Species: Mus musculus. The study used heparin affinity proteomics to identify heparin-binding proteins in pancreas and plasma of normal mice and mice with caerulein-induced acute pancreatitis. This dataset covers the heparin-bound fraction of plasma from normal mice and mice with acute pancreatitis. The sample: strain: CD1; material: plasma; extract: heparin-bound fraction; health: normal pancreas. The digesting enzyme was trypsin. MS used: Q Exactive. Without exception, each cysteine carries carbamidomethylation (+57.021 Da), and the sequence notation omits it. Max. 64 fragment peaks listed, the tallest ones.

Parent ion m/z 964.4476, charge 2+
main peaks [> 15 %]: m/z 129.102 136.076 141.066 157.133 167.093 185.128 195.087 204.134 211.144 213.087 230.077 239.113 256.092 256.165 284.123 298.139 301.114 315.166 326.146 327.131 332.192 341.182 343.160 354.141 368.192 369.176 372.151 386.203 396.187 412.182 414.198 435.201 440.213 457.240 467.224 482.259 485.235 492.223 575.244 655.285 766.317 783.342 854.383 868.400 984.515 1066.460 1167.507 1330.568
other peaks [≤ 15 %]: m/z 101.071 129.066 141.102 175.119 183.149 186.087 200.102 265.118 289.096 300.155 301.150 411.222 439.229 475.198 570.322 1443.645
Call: unassigned
Precursor neutral mass: 1926.881 Da